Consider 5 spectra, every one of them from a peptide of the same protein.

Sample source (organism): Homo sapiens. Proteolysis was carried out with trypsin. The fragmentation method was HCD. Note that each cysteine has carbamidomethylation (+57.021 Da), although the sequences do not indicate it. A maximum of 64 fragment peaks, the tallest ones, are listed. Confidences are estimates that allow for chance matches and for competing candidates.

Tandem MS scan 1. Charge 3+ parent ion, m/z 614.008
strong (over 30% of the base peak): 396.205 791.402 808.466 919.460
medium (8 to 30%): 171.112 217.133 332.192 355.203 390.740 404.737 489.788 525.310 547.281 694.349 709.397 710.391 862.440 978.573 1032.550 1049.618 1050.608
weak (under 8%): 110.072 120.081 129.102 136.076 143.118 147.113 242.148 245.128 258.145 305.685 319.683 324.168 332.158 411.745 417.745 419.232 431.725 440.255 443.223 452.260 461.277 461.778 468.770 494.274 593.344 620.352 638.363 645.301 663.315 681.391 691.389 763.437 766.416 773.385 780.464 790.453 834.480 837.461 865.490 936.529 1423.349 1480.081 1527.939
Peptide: KSVHSVAVIGAPFSQGQK
Match probability: 99%
Matched peaks: [(791.402, "y7"), (396.205, "y7 2+"), (919.460, "y9"), (808.466, "b8"), (547.281, "y5"), (709.397, "b7"), (404.737, "b8 2+"), (694.349, "y6"), (355.203, "b7 2+"), (1049.618, "b11"), (217.133, "int(PF-CO)"), (862.440, "y8"), (489.788, "b10 2+"), (1032.550, "y10"), (332.192, "y3"), (978.573, "b10"), (525.310, "b11 2+"), (171.112, "int(VA)"), (129.102, "y1-H2O"), (790.453, "b8-H2O"), (319.683, "b6 2+"), (245.128, "int(PF)"), (452.260, "b4"), (110.072, "imm H"), (691.389, "b7-H2O"), (324.168, "int(SVH)"), (620.352, "b6-H2O"), (258.145, "y2-NH3"), (645.301, "int(PFSQGQ)"), (443.223, "y4-NH3"), (431.725, "y8 2+"), (638.363, "b6"), (143.118, "int(VA-CO)"), (461.277, "b9 2+"), (773.385, "y7-H2O"), (332.158, "int(PFS)"), (242.148, "int(IGA)"), (120.081, "imm F"), (147.113, "y1")]

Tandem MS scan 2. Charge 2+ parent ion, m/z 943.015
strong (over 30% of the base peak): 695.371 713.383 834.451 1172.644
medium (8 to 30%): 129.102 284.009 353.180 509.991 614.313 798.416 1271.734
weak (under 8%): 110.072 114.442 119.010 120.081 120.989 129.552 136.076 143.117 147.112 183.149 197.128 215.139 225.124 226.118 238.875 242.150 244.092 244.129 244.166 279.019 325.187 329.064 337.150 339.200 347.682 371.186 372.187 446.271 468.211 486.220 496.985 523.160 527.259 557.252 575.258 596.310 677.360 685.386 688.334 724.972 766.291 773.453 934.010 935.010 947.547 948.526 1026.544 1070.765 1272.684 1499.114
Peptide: ELQDKVPQLPGFSWIK
Match probability: 99%
Matched peaks: [(1172.644, "y10"), (713.383, "b6"), (834.451, "y7"), (695.371, "b6-H2O"), (1271.734, "y11"), (129.102, "y1-H2O"), (353.180, "b3-H2O"), (614.313, "b5"), (226.118, "int(PQ)"), (947.547, "y8"), (575.258, "int(PGFSW)"), (244.129, "int(DK)"), (197.128, "int(VP)"), (120.081, "imm F"), (215.139, "a2"), (147.112, "y1"), (468.211, "b4-H2O"), (225.124, "b2-H2O"), (486.220, "b4"), (685.386, "a6"), (372.187, "int(QDK)"), (934.010, "p-H2O 2+"), (242.150, "int(LQ)"), (596.310, "b5-H2O"), (446.271, "y3"), (371.186, "b3"), (244.092, "int(QD)"), (339.200, "int(PQL)"), (325.187, "int(VPQ)")]

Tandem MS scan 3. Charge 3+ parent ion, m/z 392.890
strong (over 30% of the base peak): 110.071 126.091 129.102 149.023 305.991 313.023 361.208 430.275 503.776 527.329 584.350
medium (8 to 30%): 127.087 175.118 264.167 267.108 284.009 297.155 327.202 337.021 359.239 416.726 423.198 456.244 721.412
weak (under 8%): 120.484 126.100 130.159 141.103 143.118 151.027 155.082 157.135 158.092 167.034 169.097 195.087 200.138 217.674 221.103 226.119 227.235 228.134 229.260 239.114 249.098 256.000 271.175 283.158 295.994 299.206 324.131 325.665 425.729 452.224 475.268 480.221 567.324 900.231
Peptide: [Acetyl]-KGVEHGPAAIR
Match probability: 90%
Matched peaks: [(584.350, "y6"), (527.329, "y5"), (110.071, "imm H"), (430.275, "y4"), (361.208, "y7 2+"), (503.776, "y10 2+"), (175.118, "y1"), (456.244, "b4"), (297.155, "b5 2+"), (327.202, "b3"), (359.239, "y3"), (267.108, "int(EH)"), (264.167, "y5 2+"), (721.412, "y7"), (423.198, "int(GVEH)"), (127.087, "int(GP-CO)"), (416.726, "y8-H2O 2+"), (228.134, "b2"), (325.665, "b6 2+"), (143.118, "a1"), (425.729, "y8 2+"), (475.268, "y9 2+"), (271.175, "y2-NH3"), (249.098, "int(EH-H2O)"), (155.082, "int(GP)"), (226.119, "int(GPA)"), (200.138, "a2"), (299.206, "a3"), (141.103, "int(PA-CO)"), (195.087, "int(HG)"), (567.324, "y6-NH3"), (324.131, "int(EHG)"), (169.097, "int(PA)"), (239.114, "int(EH-CO)"), (158.092, "y1-NH3")]

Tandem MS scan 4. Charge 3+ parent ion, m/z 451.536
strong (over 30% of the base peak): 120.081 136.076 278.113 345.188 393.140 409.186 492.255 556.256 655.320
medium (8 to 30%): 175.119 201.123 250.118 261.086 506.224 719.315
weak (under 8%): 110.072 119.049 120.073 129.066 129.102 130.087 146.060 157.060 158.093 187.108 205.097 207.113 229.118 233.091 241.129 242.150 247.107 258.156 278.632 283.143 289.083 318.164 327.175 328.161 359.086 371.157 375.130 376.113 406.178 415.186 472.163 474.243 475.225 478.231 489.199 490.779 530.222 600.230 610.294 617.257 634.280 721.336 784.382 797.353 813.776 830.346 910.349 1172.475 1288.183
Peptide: NYDIQYFSM[Oxidation]R
Match probability: 99%
Matched peaks: [(136.076, "imm Y"), (120.081, "imm F"), (409.186, "y3"), (345.188, "y3-CH4SO"), (492.255, "y4-CH4SO"), (393.140, "b3"), (278.113, "b2"), (655.320, "y5-CH4SO"), (556.256, "y4"), (250.118, "a2"), (719.315, "y5"), (201.123, "int(DI-CO)"), (506.224, "b4"), (175.119, "y1"), (261.086, "b2-NH3"), (258.156, "y2-CH4SO"), (229.118, "int(DI)"), (415.186, "y6-H2O 2+"), (278.632, "y4 2+"), (617.257, "b5-NH3"), (797.353, "b6"), (158.093, "y1-NH3"), (376.113, "b3-NH3"), (242.150, "int(IQ)"), (634.280, "b5"), (478.231, "a4"), (205.097, "y3 2+"), (489.199, "b4-NH3"), (375.130, "b3-H2O"), (830.346, "y6-NH3")]

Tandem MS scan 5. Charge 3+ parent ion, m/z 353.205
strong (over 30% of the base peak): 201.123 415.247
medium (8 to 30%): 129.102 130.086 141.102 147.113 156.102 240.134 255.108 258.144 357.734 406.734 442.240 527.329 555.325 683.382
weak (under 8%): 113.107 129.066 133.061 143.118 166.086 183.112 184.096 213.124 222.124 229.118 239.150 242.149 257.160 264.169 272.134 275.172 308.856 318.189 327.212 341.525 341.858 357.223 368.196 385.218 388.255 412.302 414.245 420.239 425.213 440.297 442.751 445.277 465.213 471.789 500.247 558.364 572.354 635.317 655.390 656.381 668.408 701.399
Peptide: DIDRLGIQK
Match probability: 99%
Matched peaks: [(201.123, "a2"), (415.247, "y7 2+"), (129.102, "y1-H2O"), (258.144, "y2-NH3"), (442.240, "int(DRLG)"), (147.113, "y1"), (130.086, "y1-NH3"), (357.734, "y6 2+"), (406.734, "y7-NH3 2+"), (257.160, "y2-H2O"), (445.277, "y4"), (272.134, "int(DR)"), (275.172, "y2"), (471.789, "y8 2+"), (500.247, "b4"), (229.118, "b2"), (385.218, "int(IDR)"), (440.297, "int(RLGI)"), (558.364, "y5"), (242.149, "int(IQ)"), (327.212, "int(RLG)"), (388.255, "y3")]

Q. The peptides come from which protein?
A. Arginase-2, mitochondrial (ARG2, P78540).

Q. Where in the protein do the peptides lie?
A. KSVHSVAVIGAPFSQGQK (21-38), KGVEHGPAAIR (40-50), ELQDKVPQLPGFSWIK (170-185), NYDIQYFSMR (211-220), DIDRLGIQK (221-229).

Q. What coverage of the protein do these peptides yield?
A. Coverage = 64/354 residues = 18%.